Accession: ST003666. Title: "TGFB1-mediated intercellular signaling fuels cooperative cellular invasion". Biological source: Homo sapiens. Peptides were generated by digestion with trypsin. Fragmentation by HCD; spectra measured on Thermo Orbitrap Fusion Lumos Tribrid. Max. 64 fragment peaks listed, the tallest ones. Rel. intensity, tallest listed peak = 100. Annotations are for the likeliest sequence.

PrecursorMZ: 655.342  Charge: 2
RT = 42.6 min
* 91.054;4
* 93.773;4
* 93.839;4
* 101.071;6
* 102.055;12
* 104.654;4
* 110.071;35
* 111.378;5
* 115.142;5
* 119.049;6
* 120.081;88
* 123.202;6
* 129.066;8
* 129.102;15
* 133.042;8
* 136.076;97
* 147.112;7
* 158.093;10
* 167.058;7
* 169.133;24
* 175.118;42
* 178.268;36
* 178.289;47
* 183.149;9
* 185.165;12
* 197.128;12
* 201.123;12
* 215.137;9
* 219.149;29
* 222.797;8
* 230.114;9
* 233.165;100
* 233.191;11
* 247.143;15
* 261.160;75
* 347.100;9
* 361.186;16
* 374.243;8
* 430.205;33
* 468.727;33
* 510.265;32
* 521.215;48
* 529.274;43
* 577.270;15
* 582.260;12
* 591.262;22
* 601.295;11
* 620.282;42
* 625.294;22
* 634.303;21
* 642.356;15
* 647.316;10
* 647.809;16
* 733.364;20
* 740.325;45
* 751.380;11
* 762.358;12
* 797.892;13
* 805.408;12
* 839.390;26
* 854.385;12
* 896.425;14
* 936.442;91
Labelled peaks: y1 at 175.12, y4 at 510.27, y5 at 625.29, y6 at 740.33, y7 at 839.39, y8 at 936.44, y8 2+ at 468.73, b2 at 261.16, b3 at 374.24, y1-NH3 at 158.09, a2 at 233.17, immonium F at 120.08
Best hit: IFLPVDDTSFR
Reliability: 0.99
PTMs: none
Chemical formula: C61H92N14O18
Calculated monoisotopic mass: 1308.6714 Da
Bonds covered: 7 of 10
Protein match: Fatty acid synthase (FASN, P49327)
Location: 1413-1423
Observed mass: 1308.669 Da
Residues the ladder does not order: I1-F2, T8-F10